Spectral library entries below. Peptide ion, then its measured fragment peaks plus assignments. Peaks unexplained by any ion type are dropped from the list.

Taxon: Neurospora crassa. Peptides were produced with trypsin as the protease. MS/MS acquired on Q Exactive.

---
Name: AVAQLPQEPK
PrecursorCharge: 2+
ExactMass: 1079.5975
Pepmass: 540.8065
peak_mz: [101.072, 129.103, 130.087, 143.118, 147.113, 171.113, 226.156, 244.166, 355.161, 355.200, 468.246, 598.321, 694.375, 711.404, 910.502]
y: [16, 41, 16, 100, 25, 54, 13, 56, 64, 23, 12, 80, 12, 25, 19]
label: ["immonium Q", "y1-H2O", "y1-NH3", "a2", "y1", "b2", "y2-H2O", "y2", "int(PQE)", "y3-H2O", "int(LPQE)", "y5", "y6-NH3", "y6", "y8"]
Probability: 0.99

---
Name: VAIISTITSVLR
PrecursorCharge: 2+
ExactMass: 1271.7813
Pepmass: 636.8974
peak_mz: [143.118, 157.134, 158.093, 171.113, 173.129, 175.120, 185.129, 199.181, 201.124, 213.161, 227.176, 271.177, 284.197, 474.305, 575.353, 688.437, 789.485, 858.509, 876.517, 989.601, 1102.693]
y: [19, 6, 5, 51, 10, 25, 7, 24, 9, 4, 6, 6, 34, 9, 23, 15, 25, 6, 100, 51, 9]
label: ["a2", "int(AI-CO)", "y1-NH3", "b2", "int(IS-CO)", "y1", "int(AI)", "int(II-CO)", "int(IS)", "int(VL)", "int(II)", "y2-NH3", "b3", "y4", "y5", "y6", "y7", "y8-H2O", "y8", "y9", "y10"]
Probability: 0.99

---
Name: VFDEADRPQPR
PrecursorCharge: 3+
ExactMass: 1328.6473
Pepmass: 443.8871
peak_mz: [120.081, 175.119, 217.082, 219.150, 226.119, 245.078, 255.146, 327.197, 420.229, 484.750, 497.284, 542.263, 615.798, 822.419]
y: [100, 20, 10, 21, 6, 8, 11, 29, 13, 27, 22, 35, 28, 7]
label: ["immonium F", "y1", "int(DE-CO)", "a2", "int(PQ)", "int(DE)", "y2-NH3", "y5++", "y7++", "y8++", "y4", "y9++", "y10++", "y7-NH3"]
Probability: 0.99

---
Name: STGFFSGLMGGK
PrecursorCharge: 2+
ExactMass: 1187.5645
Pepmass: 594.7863
peak_mz: [104.053, 120.081, 129.103, 130.087, 147.113, 161.092, 171.077, 189.087, 204.134, 228.098, 258.146, 261.156, 392.197, 505.279, 562.304, 649.337, 1000.494]
y: [11, 100, 31, 9, 15, 30, 28, 27, 12, 35, 9, 41, 37, 7, 17, 35, 12]
label: ["immonium M", "immonium F", "y1-H2O", "y1-NH3", "y1", "a2", "b2-H2O", "b2", "y2", "b3-H2O", "int(SGL)", "y3", "y4", "y5", "y6", "y7", "y10"]
Probability: 0.99

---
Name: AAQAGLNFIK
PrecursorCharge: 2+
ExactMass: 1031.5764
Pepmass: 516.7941
peak_mz: [101.072, 115.087, 120.081, 129.103, 130.087, 143.082, 147.113, 260.197, 271.141, 285.157, 407.268, 521.312, 691.415, 762.454]
y: [65, 48, 90, 100, 37, 35, 59, 19, 18, 14, 13, 18, 27, 30]
label: ["immonium Q", "a2", "immonium F", "y1-H2O", "y1-NH3", "b2", "y1", "y2", "b3", "int(GLN)", "y3", "y4", "y6", "y7"]
Probability: 0.99

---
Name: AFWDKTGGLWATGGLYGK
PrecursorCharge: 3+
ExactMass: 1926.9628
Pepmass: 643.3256
peak_mz: [120.081, 129.103, 130.087, 136.076, 147.113, 159.078, 159.092, 186.124, 187.108, 191.118, 204.135, 216.099, 219.114, 228.135, 329.182, 367.199, 537.308, 594.326, 695.374, 748.396, 766.416, 976.493]
y: [97, 39, 13, 30, 17, 5, 100, 14, 6, 39, 22, 12, 8, 5, 7, 23, 6, 19, 22, 6, 18, 6]
label: ["immonium F", "y1-H2O", "y1-NH3", "immonium Y", "y1", "int(TG)", "immonium W", "y2-H2O", "y2-NH3", "a2", "y2", "int(TGG)", "b2", "int(GGL)", "int(TGGL)", "y3", "y5", "y6", "y7", "y8-H2O", "y8", "b9"]
Probability: 0.99